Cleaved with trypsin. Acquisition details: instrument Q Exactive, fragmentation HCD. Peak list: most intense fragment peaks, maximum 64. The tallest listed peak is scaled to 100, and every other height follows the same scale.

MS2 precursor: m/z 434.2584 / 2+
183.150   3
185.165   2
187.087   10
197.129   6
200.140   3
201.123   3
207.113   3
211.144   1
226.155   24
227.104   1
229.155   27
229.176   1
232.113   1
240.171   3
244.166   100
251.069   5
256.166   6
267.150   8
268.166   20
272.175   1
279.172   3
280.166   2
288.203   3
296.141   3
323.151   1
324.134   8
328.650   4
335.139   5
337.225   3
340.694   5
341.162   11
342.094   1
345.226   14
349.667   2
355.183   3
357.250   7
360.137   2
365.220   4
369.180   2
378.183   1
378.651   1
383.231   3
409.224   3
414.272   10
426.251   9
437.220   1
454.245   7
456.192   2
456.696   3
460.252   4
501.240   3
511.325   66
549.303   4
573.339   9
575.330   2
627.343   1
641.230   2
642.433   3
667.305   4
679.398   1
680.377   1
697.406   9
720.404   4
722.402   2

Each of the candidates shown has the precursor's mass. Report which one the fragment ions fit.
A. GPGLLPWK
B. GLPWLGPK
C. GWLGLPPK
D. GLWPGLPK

Candidate D: GLWPGLPK.

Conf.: very high
Matched peaks:
ion	m/z
internal LP-CO	183.150
internal LP	211.144
y_2-H2O	226.155
y_2	244.166
y_5^2+	256.166
internal PGL	268.166
y_6-NH3^2+	340.694
internal WPG	341.162
y_3	357.250
internal PGLP	365.220
y_4	414.272
a_4	426.251
b_4	454.245
y_5	511.325
y_6-NH3	680.377
y_6	697.406